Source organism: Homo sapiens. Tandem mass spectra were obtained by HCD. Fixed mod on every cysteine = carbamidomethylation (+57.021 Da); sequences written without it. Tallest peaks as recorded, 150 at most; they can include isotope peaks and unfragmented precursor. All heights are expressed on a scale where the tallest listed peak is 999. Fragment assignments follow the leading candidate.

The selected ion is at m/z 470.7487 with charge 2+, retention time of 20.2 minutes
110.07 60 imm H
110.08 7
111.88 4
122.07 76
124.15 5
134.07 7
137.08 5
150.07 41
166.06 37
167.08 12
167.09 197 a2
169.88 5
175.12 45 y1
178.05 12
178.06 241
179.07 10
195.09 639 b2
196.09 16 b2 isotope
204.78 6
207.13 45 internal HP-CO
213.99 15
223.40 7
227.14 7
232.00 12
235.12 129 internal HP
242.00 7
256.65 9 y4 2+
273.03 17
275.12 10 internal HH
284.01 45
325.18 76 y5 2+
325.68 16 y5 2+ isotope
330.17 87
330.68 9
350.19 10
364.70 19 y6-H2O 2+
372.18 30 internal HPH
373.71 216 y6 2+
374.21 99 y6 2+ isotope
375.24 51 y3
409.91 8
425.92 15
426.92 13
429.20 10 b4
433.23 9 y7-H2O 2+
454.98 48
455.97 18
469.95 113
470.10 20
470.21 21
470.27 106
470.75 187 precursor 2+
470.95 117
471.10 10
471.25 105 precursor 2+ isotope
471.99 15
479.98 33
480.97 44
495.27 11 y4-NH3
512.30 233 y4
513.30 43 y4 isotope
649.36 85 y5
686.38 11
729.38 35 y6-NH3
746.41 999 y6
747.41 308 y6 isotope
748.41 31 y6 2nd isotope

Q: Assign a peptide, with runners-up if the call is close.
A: GHPHHSIR
Probability correct: 0.99

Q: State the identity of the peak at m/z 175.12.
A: Peak m/z 175.12 -> y1: the last residue (R), charge 1+.